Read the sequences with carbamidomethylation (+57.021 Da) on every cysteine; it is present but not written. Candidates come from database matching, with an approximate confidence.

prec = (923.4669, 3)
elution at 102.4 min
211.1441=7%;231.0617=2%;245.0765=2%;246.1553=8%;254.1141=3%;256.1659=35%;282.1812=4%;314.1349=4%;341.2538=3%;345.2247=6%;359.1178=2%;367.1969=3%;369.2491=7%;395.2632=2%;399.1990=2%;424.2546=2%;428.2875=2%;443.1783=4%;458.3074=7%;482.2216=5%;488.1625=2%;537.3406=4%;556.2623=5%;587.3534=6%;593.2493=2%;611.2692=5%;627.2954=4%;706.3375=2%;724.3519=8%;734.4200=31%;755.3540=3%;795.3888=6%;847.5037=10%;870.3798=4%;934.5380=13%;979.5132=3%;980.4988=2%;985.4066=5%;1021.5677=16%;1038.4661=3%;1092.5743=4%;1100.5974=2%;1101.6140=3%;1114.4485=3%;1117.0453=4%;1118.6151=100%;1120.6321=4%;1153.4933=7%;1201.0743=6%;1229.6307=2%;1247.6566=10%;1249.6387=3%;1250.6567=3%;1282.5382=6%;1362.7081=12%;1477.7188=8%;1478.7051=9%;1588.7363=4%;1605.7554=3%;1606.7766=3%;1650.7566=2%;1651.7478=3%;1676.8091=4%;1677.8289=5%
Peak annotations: 211.1441 is LP internal; 231.0617 is DD internal; 245.0765 is DE internal; 246.1553 is y(2); 256.1659 is b(3); 282.1812 is LPA internal; 314.1349 is PTD internal; 341.2538 is a(4); 345.2247 is y(3); 359.1178 is QDD internal; 367.1969 is PAPT internal; 369.2491 is b(4); 395.2632 is AILP internal; 424.2546 is y(7)++; 443.1783 is PTDE internal; 458.3074 is y(4); 482.2216 is PAPTD internal; 488.1625 is QDDE internal; 537.3406 is b(6); 556.2623 is PTDEL internal; 587.3534 is y(5); 611.2692 is PAPTDE internal; 627.2954 is PTDELA internal; 734.4200 is y(6); 847.5037 is y(7); 934.5380 is y(8); 979.5132 is b(10); 1021.5677 is y(9); 1100.5974 is y(10)-H2O; 1118.6151 is y(10); 1247.6566 is y(11); 1362.7081 is y(12); 1477.7188 is y(13); 1588.7363 is y(14)-NH3; 1605.7554 is y(14); 1676.8091 is y(15)
Sequence: AAILPAPTDELAQDDEPSSIFELVAR (confidence 0.90)
Chemical formula: C122H194N30O43; Backbone bonds with an ion: 18 of 25; Protein: Fatty acid synthase subunit beta (SMACR_00840, A0A8S8ZKQ6); Protein positions: 53-78; Taxon: Sordaria macrospora; Measured neutral mass: 2767.379 Da; Specificity: one end was not made by the enzyme; Order not shown by the fragments: A1-I3, P5-A6, P7-E10, A25-R26

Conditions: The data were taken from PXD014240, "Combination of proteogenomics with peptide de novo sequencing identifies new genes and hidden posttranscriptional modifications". Sample organism: Sordaria macrospora. Recorded for this sample: strain: R19027 (wild type); genotype: wild type; genome: PRJNA391581; material: mycelium; time: 7 days; medium: BMM liquid medium; method: trypsin digestion, pH 8. The peptides come from proteins digested with trypsin.